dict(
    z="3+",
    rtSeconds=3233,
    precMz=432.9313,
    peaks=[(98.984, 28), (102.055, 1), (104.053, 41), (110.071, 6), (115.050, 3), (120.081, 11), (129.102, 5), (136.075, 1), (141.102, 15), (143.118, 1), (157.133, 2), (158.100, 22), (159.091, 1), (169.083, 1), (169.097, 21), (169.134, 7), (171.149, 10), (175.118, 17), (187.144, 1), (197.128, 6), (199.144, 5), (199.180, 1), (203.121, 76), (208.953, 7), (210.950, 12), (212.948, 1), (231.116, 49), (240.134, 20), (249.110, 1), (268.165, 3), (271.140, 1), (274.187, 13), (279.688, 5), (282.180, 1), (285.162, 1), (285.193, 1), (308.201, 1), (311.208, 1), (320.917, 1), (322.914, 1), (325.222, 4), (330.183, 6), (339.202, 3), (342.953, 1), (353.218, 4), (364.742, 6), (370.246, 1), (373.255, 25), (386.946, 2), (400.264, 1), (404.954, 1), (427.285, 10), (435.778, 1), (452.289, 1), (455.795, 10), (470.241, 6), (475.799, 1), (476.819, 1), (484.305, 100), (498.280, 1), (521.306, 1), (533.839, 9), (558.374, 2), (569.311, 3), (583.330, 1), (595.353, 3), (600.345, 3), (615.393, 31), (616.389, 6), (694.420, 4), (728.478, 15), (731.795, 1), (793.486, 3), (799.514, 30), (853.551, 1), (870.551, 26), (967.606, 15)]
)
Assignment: MVVPAALK(+114.04)VVR (0.99)
Modifications: a diglycine remnant of ubiquitin on K8
Monoisotopic mass: 1295.7748 Da
Precursor error: -2.1 ppm
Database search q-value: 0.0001
Observed mass: 1295.772 Da
Fragment annotation:
ion	m/z
y1	175.118
y2	274.187
y3	373.255
y4	615.393
y4^2	308.201
y5	728.478
y5^2	364.742
y6	799.514
y6^2	400.264
y7	870.551
y7^2	435.778
y8	967.606
y8^2	484.305
y9^2	533.839
b2	231.116
b3	330.183
b6	569.311
a2	203.121
int(PA-28)	141.102
int(PA)	169.097
int(VP-28)	169.134
int(VV-28)	171.149
int(VP)	197.128
int(VV)	199.144
int(PAA)	240.134
int(VPA)	268.165
int(VPAA)	339.202
int(PAAL)	353.218
int(PAALK(+114.04))	595.353
int(PAALK(+114.04)V)	694.420
Imm-M	104.053

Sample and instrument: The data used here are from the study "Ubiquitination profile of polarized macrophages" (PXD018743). Species of origin: Mus musculus. Conditions of this sample: material: macrophages; treatment: interleukin-4; extract: K-ε-GG ubiquitin remnant peptide enrichment. The digest was prepared with trypsin. MS instrument: Q Exactive | fragmentation: HCD.